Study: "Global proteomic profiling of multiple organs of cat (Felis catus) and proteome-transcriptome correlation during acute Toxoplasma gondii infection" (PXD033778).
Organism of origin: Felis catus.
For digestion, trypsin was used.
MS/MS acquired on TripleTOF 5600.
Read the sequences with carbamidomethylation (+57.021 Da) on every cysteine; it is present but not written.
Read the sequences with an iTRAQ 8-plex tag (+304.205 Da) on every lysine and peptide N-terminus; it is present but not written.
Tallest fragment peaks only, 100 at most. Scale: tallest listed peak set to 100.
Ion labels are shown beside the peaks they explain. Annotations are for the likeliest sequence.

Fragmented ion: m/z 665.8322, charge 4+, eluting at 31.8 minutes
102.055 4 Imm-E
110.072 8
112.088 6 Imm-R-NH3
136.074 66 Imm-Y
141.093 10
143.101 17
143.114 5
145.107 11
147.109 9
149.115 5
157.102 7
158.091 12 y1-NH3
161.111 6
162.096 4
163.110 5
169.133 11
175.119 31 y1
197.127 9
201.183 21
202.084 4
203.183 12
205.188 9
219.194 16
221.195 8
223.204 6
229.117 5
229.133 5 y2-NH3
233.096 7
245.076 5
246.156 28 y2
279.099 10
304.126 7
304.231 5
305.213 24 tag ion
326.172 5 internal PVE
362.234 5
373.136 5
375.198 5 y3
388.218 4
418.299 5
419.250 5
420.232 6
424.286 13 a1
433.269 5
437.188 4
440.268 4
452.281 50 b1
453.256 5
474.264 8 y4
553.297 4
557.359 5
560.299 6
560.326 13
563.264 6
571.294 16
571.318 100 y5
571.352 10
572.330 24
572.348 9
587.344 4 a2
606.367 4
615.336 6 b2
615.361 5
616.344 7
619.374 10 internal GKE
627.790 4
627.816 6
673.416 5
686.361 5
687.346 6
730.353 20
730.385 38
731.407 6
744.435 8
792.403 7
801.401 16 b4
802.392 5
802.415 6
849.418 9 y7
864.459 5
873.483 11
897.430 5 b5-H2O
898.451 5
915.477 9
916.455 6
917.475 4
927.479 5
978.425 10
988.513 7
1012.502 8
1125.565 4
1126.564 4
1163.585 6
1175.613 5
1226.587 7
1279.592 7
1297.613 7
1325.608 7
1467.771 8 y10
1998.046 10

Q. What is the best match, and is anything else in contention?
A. FYDANYDGKEYDPVEAR [0.99]